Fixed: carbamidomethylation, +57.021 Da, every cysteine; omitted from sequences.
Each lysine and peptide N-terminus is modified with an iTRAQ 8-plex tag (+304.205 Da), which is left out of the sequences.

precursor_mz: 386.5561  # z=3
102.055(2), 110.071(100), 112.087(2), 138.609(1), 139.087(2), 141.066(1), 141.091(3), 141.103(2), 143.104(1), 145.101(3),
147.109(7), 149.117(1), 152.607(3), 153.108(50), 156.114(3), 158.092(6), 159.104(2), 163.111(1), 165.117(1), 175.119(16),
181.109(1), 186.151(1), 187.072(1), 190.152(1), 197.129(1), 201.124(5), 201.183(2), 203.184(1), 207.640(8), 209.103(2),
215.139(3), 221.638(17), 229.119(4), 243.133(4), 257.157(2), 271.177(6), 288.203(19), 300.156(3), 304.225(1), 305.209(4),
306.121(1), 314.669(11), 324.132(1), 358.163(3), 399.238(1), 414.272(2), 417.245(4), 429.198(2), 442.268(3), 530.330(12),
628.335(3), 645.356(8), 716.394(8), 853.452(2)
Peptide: HADLEIR (very high, 99%)
PTMs: only the fixed ones
Molecular formula: C43[13C]7H84N15[15N]O15
Precursor mass error: -3.7 ppm
Intensity explained: 70%
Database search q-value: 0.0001
Taxon: Capra hircus
Peak labels: {"imm. E": 102.055, "imm. H": 110.071, "imm. R-NH3": 112.087, "y1-NH3": 158.092, "y1": 175.119, "int AD": 187.072, "int DL-CO": 201.124, "int LE-CO": 215.139, "b1 2+": 221.638, "int DL": 229.119, "int LE": 243.133, "b2 2+": 257.157, "y2-NH3": 271.177, "y2": 288.203, "int ADL": 300.156, "b3 2+": 314.669, "int DLE": 358.163, "y3-H2O": 399.238, "a1": 414.272, "y3": 417.245, "int ADLE": 429.198, "b1": 442.268, "y4": 530.330, "b3": 628.335, "y5": 645.356, "y6": 716.394}

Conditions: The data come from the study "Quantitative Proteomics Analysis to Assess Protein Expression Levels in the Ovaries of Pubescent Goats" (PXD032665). Sample source (organism): Capra hircus. Sample details: strain: Anhui white goat; material: ovary; itraq mix: prepubertal and pubertal ovaries. Peptides were produced with trypsin as the protease. MS instrument: Q Exactive HF.